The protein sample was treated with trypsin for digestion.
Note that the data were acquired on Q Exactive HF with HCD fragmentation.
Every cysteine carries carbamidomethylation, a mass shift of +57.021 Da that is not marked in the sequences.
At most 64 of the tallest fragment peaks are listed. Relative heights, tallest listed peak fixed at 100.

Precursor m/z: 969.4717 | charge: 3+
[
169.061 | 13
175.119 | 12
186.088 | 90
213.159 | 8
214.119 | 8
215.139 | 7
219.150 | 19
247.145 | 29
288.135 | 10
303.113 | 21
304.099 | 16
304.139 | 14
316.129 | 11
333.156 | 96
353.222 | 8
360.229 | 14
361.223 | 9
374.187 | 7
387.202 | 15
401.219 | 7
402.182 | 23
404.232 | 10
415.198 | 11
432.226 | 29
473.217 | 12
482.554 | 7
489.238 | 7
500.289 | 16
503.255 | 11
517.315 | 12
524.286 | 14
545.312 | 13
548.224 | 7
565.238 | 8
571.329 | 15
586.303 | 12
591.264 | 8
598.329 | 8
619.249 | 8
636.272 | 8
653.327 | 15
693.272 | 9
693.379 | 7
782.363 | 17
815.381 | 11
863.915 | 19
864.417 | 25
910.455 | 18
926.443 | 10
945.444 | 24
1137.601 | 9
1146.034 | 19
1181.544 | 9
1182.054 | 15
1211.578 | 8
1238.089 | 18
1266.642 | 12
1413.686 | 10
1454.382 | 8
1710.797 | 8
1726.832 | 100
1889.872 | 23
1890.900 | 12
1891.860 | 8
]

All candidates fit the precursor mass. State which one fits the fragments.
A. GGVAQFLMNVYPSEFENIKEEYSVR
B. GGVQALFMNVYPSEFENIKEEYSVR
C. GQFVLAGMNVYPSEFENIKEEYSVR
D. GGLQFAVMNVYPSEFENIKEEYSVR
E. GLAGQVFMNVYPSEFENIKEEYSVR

Choose C, GQFVLAGMNVYPSEFENIKEEYSVR. Per candidate, the matched b and y ions number 15 for A, 15 for B, 21 for C, 15 for D and 14 for E.

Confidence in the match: confident, 99%
Peak identities: y14 = 1726.832; b3 = 333.156; b2 = 186.088; b4 = 432.226; int FV = 247.145; y14²⁺ 13C = 864.417; y15²⁺ = 945.444; int GMNV = 402.182; y15 = 1889.872; int GMN = 303.113; int FV-CO = 219.150; y19²⁺ = 1146.034; y14²⁺ = 863.915; y21²⁺ = 1238.089; y7 = 910.455; y6 = 782.363; y20²⁺ 13C = 1182.054; y5 = 653.327; y4 = 524.286; int FVL = 360.229; b2-NH3 = 169.061; b5 = 545.312; y10 = 1266.642; y1 = 175.119; a5 = 517.315; b4-NH3 = 415.198; y13²⁺ = 815.381; b3-NH3 = 316.129; y11 = 1413.686; a4 = 404.232; y20²⁺ = 1181.544; y3 = 361.223; y9 = 1137.601; int NV = 214.119; b6-H2O = 598.329; int VL = 213.159